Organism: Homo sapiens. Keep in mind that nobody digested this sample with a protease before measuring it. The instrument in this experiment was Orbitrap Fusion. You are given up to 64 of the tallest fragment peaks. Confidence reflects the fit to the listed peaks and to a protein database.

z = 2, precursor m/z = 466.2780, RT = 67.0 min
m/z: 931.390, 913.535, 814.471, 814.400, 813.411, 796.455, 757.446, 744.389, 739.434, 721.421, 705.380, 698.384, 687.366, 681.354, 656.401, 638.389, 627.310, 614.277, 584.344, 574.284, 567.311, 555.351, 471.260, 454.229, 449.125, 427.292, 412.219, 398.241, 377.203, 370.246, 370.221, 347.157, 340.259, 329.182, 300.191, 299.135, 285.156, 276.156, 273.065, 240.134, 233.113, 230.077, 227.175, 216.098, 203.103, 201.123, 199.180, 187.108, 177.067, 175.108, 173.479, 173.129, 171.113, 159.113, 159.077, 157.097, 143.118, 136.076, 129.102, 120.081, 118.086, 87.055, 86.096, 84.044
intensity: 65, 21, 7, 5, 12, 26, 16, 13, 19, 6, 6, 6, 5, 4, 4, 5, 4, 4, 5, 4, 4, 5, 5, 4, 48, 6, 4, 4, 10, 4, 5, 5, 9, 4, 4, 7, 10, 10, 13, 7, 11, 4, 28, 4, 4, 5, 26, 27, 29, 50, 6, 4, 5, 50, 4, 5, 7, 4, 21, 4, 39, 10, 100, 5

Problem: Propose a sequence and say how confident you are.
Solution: ILLSQTTGV (confidence 99%)

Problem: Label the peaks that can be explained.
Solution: 84.04 is imm(Q-NH3), 86.10 is imm(L/I), 118.09 is y1, 157.10 is y2-H2O, 159.08 is int(TG), 173.13 is int(LS-CO), 175.11 is y2, 199.18 is a2, 201.12 is int(LS), 203.10 is int(TT), 216.10 is int(SQ), 227.18 is b2, 276.16 is y3, 329.18 is int(LSQ), 340.26 is b3, 377.20 is y4, 427.29 is b4, 555.35 is b5, 574.28 is y6-H2O, 638.39 is b6-H2O, 656.40 is b6, 687.37 is y7-H2O, 705.38 is y7, 739.43 is b7-H2O, 757.45 is b7, 796.46 is b8-H2O, 814.47 is b8

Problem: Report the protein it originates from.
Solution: Nucleoprotein TPR (TPR, P12270), residues 616 to 624.

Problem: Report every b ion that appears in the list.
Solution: b2, b3, b4, b5, b6, b7 and b8.

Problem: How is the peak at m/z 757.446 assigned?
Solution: The peak at m/z 757.446 is b7: the first 7 residues (ILLSQTT), charge 1+.

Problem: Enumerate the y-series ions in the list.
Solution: y1, y2, y3, y4 and y7.